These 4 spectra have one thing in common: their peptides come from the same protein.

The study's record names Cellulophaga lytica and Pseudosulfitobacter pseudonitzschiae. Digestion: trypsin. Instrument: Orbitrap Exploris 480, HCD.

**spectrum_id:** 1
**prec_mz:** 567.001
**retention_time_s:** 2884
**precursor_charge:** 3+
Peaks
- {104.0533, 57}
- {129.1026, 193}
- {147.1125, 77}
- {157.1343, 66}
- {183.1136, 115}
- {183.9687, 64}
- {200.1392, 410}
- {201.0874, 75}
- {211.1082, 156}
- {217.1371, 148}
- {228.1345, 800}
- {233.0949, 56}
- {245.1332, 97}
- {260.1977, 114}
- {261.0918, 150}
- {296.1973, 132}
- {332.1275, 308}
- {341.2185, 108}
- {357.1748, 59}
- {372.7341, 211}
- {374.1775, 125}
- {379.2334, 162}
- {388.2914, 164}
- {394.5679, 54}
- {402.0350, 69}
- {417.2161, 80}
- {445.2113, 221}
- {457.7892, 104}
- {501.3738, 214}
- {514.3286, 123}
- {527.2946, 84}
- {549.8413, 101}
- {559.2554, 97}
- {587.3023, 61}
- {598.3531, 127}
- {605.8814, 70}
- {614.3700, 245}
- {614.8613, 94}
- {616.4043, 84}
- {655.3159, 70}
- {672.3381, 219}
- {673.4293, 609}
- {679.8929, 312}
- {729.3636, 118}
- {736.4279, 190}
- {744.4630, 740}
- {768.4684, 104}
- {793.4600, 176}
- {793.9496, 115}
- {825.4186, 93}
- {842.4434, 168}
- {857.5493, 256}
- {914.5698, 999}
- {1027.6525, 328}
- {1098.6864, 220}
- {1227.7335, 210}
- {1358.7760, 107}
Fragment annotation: 147.1125 y1; 260.1977 y2; 388.2914 y3; 501.3738 y4; 616.4043 y5; 673.4293 y6; 744.4630 y7; 372.7341 y7++; 857.5493 y8; 914.5698 y9; 457.7892 y9++; 1027.6525 y10; 514.3286 y10++; 1098.6864 y11; 549.8413 y11++; 1227.7335 y12; 614.3700 y12++; 1358.7760 y13; 679.8929 y13++; 736.4279 y14++; 793.4600 y15++; 228.1345 b2; 341.2185 b3; 672.3381 b6; 842.4434 b8; 129.1026 y1-H2O; 211.1082 b2-NH3; 655.3159 b6-NH3; 825.4186 b8-NH3; 200.1392 a2; 201.0874 EA internal; 217.1371 IM-CO internal; 233.0949 ME-CO internal; 245.1332 IM internal; 261.0918 ME internal; 332.1275 MEA internal; 357.1748 LAGD internal; 374.1775 IME internal; 445.2113 IMEA internal; 104.0533 immonium M
Shortlist:
1) INIMEALGLAGDLKIK, firm, 99%

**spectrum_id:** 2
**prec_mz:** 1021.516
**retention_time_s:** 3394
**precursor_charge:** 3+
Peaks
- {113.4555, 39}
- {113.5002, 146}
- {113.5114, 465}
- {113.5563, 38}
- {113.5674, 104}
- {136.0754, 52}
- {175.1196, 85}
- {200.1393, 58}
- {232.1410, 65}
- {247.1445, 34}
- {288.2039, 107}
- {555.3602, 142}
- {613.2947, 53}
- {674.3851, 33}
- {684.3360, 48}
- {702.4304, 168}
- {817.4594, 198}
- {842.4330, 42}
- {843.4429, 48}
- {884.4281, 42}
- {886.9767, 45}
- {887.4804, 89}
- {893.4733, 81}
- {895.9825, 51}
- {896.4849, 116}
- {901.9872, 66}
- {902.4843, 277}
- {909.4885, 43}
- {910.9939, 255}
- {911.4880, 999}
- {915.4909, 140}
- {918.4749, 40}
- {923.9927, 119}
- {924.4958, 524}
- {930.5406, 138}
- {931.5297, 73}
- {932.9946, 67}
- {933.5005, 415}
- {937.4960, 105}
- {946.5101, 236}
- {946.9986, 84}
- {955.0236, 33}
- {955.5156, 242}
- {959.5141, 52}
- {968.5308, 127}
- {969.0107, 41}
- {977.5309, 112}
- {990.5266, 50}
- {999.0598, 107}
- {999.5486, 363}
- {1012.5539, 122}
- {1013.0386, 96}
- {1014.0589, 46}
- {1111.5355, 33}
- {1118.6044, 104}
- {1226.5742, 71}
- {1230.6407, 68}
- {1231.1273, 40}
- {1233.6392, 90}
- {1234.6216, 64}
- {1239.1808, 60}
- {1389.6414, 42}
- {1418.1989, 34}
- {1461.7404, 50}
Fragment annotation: 175.1196 y1; 232.1410 y2; 555.3602 y5; 702.4304 y6; 817.4594 y7; 930.5406 y8; 1118.6044 y10; 1233.6392 y11; 1461.7404 y13; 613.2947 b7; 684.3360 b8; 1111.5355 b12; 1226.5742 b13; 1389.6414 b14; 136.0754 immonium Y
Shortlist:
1) GAQEGGIAAEQVDYLVDLDGMIDFPILGR, firm, 99%

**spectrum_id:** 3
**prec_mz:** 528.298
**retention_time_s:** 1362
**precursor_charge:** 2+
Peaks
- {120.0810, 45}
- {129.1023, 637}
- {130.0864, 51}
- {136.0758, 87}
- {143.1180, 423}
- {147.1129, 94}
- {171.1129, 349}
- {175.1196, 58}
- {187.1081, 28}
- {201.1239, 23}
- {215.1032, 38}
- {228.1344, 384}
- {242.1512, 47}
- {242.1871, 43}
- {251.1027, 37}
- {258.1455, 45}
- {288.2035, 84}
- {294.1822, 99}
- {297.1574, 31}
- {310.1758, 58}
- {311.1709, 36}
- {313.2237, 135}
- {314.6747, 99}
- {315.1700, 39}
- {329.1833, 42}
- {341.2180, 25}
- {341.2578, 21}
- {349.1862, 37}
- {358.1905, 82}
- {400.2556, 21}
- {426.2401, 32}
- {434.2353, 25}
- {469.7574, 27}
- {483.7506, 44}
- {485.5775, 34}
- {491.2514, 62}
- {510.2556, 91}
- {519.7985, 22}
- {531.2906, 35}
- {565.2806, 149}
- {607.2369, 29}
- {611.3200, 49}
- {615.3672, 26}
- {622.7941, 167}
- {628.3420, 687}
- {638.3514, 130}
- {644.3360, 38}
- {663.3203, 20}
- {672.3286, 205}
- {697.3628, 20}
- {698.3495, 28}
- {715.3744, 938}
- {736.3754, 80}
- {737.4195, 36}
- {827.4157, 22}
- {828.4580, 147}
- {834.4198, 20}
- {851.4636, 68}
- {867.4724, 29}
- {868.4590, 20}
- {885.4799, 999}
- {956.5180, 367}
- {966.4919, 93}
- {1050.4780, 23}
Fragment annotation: 175.1196 y1; 288.2035 y2; 531.2906 y4; 628.3420 y5; 314.6747 y5++; 715.3744 y6; 358.1905 y6++; 828.4580 y7; 885.4799 y8; 956.5180 y9; 171.1129 b2; 228.1344 b3; 341.2180 b4; 611.3200 y5-NH3; 697.3628 y6-H2O; 698.3495 y6-NH3; 349.1862 y6-H2O++; 867.4724 y8-H2O; 868.4590 y8-NH3; 434.2353 y8-H2O++; 469.7574 y9-H2O++; 143.1180 a2; 313.2237 a4; 201.1239 LS internal; 242.1512 AGL internal; 258.1455 GLS internal; 329.1833 AGLS internal
Shortlist:
1) VAGLSPNELR, firm, 99%
Looks chimeric with: LKVDYDNVKSEFK (3+, m/z 528.95): 147.1129 y1; 242.1871 b2; 294.1822 y2; 341.2578 b3; 510.2556 y4; 638.3514 y5; 737.4195 y6; 851.4636 y7; 966.4919 y8

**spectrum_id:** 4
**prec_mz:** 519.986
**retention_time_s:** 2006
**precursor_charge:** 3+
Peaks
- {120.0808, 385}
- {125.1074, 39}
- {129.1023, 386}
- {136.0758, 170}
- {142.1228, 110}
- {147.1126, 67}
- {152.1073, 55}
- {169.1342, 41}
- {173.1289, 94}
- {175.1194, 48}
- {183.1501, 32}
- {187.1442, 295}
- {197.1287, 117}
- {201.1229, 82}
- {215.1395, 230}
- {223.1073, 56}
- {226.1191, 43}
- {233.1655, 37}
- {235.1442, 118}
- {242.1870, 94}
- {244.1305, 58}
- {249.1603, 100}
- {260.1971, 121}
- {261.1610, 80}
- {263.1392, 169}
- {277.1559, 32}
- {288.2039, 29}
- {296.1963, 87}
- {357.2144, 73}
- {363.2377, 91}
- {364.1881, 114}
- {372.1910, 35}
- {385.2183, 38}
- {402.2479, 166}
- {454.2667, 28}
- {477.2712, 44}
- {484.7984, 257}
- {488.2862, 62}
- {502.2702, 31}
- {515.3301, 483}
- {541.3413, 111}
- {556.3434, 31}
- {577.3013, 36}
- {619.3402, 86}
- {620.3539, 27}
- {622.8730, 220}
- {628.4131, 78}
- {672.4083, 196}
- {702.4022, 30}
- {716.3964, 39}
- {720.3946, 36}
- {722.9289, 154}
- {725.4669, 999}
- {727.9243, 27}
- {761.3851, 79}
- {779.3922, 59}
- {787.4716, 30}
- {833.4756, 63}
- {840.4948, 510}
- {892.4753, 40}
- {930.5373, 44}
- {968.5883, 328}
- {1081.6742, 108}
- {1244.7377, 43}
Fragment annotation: 175.1194 y1; 288.2039 y2; 402.2479 y3; 515.3301 y4; 628.4131 y5; 725.4669 y6; 363.2377 y6++; 840.4948 y7; 968.5883 y8; 484.7984 y8++; 1081.6742 y9; 541.3413 y9++; 1244.7377 y10; 622.8730 y10++; 672.4083 y11++; 722.9289 y12++; 215.1395 b2; 477.2712 b4; 833.4756 b7; 930.5373 b8; 385.2183 y3-NH3; 197.1287 b2-H2O; 296.1963 b3-H2O; 187.1442 a2; 173.1289 TV-CO internal; 201.1229 TV internal; 235.1442 VY-CO internal; 242.1870 IK internal; 244.1305 KD internal; 249.1603 YI-CO internal; 263.1392 VY internal; 277.1559 YI internal; 357.2144 IKD internal; 364.1881 TVY internal; 454.2667 IKDP internal; 136.0758 immonium Y
Shortlist:
1) LTVYIKDPIINIR, firm, 99%

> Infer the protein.
Polysaccharide export protein (Celly_2643, F0R9W5, Cellulophaga lytica).

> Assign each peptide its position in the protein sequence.
GAQEGGIAAEQVDYLVDLDGMIDFPILGR (77-105), VAGLSPNELR (108-117), LTVYIKDPIINIR (124-136), INIMEALGLAGDLKIK (161-176).

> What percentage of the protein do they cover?
68 of the 257 residues, or 26%.